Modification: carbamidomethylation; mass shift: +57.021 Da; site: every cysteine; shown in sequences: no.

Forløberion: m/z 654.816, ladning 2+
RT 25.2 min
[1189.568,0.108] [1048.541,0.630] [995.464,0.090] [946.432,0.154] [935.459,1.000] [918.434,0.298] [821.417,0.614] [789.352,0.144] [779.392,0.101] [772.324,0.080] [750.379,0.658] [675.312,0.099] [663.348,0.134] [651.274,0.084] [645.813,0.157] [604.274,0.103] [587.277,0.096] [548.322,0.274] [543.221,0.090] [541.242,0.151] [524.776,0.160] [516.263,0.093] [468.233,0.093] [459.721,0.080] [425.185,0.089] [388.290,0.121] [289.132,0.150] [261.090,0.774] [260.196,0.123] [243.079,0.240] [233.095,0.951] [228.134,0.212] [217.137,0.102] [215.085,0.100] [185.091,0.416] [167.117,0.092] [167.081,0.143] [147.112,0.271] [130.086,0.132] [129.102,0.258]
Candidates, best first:
1. EMLNASDCKLK, almost certain, 99%
Mods: only the fixed ones | Formula: C53H93N15O19S2 | Theoretical neutral mass: 1307.6214 Da | Matched intensity: 78% | Cleavages seen: 9 of 10 | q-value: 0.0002 | Source protein: Saccharopine dehydrogenase [NAD(+), L-lysine-forming] (Fjoh_4787, A5FAH7) | Organism: Flavobacterium johnsoniae | Neutral mass: 1307.617 Da | Order not shown by the fragments: E1-M2
Peak labels:
mz,ion
129.102,y1-H2O+
130.086,y1-NH3+
147.112,y1+
228.134,int. LN
233.095,a2+
243.079,b2-H2O+
260.196,y2+
261.090,b2+
289.132,int. CK
388.290,y3+
459.721,y8-NH3++
468.233,y8++
516.263,y9-NH3++
524.776,y9++
541.242,b5-H2O+
548.322,y4+
645.813,prec-H2O++
663.348,y5+
750.379,y6+
821.417,y7+
918.434,y8-NH3+
935.459,y8+
1048.541,y9+

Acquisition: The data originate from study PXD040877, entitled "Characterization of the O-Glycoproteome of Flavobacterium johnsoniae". The material is from Flavobacterium johnsoniae UW101. Recorded for this sample: strain: UW101; extract: SDS-PAGE gel bands, trypsin digest. The protease here was trypsin. Mass spectrometer used: Orbitrap Fusion Lumos.